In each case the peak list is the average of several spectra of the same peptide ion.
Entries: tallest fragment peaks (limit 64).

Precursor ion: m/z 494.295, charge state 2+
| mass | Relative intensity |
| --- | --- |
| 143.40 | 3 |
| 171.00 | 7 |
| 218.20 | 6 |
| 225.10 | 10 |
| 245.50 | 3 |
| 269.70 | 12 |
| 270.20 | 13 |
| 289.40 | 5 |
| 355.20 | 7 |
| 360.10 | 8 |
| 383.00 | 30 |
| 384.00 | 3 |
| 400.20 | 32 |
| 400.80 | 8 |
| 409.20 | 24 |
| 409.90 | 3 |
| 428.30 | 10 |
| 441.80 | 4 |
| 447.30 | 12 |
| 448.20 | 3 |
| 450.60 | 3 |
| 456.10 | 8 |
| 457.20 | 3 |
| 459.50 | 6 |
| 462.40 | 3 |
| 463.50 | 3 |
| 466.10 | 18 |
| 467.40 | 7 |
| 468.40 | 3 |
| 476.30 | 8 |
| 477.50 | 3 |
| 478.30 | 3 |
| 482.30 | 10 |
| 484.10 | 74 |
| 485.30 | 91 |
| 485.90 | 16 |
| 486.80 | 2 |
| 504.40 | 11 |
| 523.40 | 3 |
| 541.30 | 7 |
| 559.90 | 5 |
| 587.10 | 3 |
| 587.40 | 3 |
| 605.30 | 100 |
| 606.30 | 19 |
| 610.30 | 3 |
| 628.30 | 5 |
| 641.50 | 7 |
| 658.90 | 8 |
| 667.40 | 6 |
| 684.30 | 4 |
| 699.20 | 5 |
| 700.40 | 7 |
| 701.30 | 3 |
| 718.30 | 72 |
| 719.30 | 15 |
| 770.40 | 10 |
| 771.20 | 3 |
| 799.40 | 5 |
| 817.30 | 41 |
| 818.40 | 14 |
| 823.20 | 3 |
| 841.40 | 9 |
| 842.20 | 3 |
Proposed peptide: GIVLTGSAAAK
Certainty: very strong
Mods: none
Chemical formula: C43H78N12O14
Intensity explained: 74%
Identified fragments: 171.00 b2, 218.20 y2, 270.20 b3, 355.20 a4, 360.10 y4, 383.00 b4, 384.00 b4 isotope, 409.20 y9++, 447.30 y5, 448.20 y5 isotope, 466.10 b5-H2O or y10++, 484.10 b5, 485.30 prec-H2O++, 504.40 y6, 541.30 b6, 605.30 y7, 606.30 y7 isotope, 610.30 b7-H2O, 628.30 b7, 699.20 b8, 700.40 y8-H2O, 718.30 y8, 719.30 y8 isotope, 770.40 b9, 799.40 y9-H2O, 817.30 y9, 818.40 y9 isotope, 841.40 b10

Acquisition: The sample was prepared from Escherichia coli. Ion dissociation was performed by CID. The fragment scans are low resolution (about ±0.5 m/z).